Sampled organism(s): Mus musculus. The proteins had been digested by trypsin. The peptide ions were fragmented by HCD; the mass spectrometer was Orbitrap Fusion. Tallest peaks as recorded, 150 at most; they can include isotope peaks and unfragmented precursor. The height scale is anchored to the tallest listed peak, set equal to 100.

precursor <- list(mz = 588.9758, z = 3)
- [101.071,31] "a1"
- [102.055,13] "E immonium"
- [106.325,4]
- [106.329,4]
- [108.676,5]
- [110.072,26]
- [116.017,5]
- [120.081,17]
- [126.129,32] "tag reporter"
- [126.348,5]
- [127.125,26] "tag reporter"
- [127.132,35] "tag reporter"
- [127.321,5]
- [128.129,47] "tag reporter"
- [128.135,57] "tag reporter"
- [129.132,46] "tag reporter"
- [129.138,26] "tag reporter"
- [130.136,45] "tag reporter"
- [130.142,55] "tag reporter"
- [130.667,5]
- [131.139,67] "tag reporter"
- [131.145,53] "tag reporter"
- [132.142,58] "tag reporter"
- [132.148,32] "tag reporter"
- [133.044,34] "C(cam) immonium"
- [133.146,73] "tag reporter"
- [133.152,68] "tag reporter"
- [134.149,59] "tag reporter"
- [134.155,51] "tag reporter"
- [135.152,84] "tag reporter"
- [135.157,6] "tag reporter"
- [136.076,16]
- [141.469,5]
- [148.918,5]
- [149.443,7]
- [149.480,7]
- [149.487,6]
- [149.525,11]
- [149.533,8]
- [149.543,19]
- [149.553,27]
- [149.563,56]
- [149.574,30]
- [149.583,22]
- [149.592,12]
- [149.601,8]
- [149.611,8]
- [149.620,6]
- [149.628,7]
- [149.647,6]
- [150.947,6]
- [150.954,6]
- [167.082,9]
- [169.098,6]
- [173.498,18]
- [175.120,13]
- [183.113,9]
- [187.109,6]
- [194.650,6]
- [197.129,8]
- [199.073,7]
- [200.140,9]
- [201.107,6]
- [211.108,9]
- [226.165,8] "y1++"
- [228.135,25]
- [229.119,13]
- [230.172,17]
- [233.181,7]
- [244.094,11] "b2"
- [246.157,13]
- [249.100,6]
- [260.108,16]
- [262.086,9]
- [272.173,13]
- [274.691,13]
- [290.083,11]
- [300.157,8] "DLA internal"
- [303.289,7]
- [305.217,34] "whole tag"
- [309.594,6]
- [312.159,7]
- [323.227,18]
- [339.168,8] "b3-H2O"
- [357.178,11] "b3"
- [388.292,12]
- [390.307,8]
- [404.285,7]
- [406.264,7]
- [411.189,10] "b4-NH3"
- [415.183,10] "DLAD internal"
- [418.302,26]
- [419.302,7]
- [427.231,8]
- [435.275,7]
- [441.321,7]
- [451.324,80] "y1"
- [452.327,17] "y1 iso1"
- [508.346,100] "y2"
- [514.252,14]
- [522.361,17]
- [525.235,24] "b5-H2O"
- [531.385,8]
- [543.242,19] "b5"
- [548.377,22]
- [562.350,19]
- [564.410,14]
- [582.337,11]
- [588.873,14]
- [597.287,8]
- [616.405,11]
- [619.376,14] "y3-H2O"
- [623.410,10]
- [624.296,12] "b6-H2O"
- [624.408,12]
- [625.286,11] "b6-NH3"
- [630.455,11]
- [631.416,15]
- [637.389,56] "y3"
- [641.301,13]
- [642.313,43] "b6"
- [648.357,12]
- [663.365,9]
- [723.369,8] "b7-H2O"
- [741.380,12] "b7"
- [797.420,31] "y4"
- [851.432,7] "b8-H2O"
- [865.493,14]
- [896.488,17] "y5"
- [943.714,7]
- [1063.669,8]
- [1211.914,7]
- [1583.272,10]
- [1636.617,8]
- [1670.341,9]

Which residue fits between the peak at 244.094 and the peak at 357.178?
The match is leucine or isoleucine (L/I): gap 113.084, residue mass 113.084.

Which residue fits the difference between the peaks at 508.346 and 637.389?
The spacing of 129.043 matches glutamate (E), whose residue mass is 129.043.

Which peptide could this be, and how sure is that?
QDLADVVQVC[+57.0215]EGK[+304.2071]
Assignment confidence: secure